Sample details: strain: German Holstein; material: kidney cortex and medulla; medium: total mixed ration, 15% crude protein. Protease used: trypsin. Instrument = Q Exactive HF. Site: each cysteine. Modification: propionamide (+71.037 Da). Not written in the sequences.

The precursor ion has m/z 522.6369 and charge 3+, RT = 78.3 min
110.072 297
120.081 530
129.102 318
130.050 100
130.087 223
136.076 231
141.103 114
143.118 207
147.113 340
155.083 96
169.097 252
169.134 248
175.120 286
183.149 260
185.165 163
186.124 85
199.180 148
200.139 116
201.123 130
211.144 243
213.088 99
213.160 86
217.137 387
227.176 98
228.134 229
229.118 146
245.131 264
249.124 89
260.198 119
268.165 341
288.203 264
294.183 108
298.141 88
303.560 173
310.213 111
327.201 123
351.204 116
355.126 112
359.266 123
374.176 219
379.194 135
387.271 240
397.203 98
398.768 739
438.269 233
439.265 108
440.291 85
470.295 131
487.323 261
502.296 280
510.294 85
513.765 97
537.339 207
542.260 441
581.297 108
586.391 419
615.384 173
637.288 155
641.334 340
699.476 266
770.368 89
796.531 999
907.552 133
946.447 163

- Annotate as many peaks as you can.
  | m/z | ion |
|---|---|
| 129.102 | y1-18 |
| 130.087 | y1-17 |
| 141.103 | internal-PA-28 |
| 147.113 | y1 |
| 169.097 | internal-PA |
| 183.149 | internal-PL-28 |
| 185.165 | internal-LV-28 |
| 200.139 | internal-VQ-28 |
| 201.123 | internal-VE-28 |
| 211.144 | internal-PL |
| 213.160 | internal-LV |
| 217.137 | a2 |
| 228.134 | internal-VQ |
| 229.118 | internal-VE |
| 245.131 | b2 |
| 260.198 | y2 |
| 268.165 | internal-PAV |
| 298.141 | internal-EPA |
| 310.213 | internal-PLV |
| 327.201 | internal-VQV |
| 359.266 | y3 |
| 374.176 | b3 |
| 398.768 | y7^2 |
| 438.269 | internal-PLVQ |
| 470.295 | y4-17 |
| 487.323 | y4 |
| 537.339 | internal-PLVQV |
| 542.260 | b5 |
| 586.391 | y5 |
| 641.334 | b6 |
| 699.476 | y6 |
| 770.368 | b7 |
| 796.531 | y7 |
| 907.552 | y8-18 |

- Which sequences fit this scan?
  LMEPAVEPLVQVLK
Estimated confidence: confident, 99%

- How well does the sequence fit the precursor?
  Computed m/z 522.6372, giving -0.6 ppm error.

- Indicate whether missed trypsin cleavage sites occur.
  There are none.

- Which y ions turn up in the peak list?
  y1, y2, y3, y4, y5, y6 and y7.

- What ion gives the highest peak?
  The peak at m/z 796.531 comes from y7, that is, the last 7 residues (PLVQVLK), charge 1+.